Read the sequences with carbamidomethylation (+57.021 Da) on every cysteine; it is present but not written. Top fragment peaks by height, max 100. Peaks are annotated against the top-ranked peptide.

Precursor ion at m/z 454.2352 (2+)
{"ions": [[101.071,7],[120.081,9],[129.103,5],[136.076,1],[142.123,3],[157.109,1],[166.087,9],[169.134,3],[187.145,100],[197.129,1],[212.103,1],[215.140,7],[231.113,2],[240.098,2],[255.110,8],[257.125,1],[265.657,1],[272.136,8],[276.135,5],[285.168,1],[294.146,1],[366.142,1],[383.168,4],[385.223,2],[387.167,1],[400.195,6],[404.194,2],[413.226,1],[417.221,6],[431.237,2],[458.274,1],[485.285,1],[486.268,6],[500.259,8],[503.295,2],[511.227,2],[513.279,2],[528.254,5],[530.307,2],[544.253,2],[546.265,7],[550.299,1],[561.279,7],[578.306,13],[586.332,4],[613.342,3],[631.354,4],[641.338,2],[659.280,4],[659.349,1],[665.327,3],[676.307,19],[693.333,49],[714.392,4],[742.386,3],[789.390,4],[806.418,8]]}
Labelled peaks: 166.087 [y1 +F], 294.146 [y2 +Q], 578.306 [y4 +RQ], 693.333 [y5 +D], 806.418 [y6 +L], 215.140 [b2 +TL], 486.268 [b4 +DR], 742.386 [b6 +QQ], 276.135 [y2-H2O], 404.194 [y3-H2O], 561.279 [y4-NH3], 676.307 [y5-NH3], 789.390 [y6-NH3], 197.129 [b2-H2O], 187.145 [a2], 458.274 [a4], 714.392 [a6], 257.125 [int(QQ)], 272.136 [int(DR)], 285.168 [int(RQ)], 385.223 [int(LDR)], 400.195 [int(DRQ)], 413.226 [int(RQQ)], 513.279 [int(LDRQ)], 528.254 [int(DRQQ)], 101.071 [Q immonium], 120.081 [F immonium]
Proposed sequence: TLDRQQF - 99%
Molecular formula: C39H62N12O13
Calculated mass: 906.4559 Da
Explained intensity: 76%
Source protein: Probable glutaryl-CoA dehydrogenase, mitochondrial (F54D5.7, Q20772)
Location: 290-296
Taxon: Caenorhabditis elegans
Precursor neutral mass: 906.456 Da

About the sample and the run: This sample is of Caenorhabditis elegans origin. Conditions of this sample: strain: syp-4::ha(ie29); gfp::cosa-1(meIs8); genotype: HA-tagged SYP-4, GFP-tagged COSA-1; material: meiotic nuclei from germline; time: young adult (48 hours after L1); medium: peptone-enriched nematode growth medium with E. coli OP50; treatment: bait: anti-HA antibody (SYP-4::HA); extract: anti-HA immunoprecipitation, in-gel digestion. The protein sample was treated with chymotrypsin for digestion.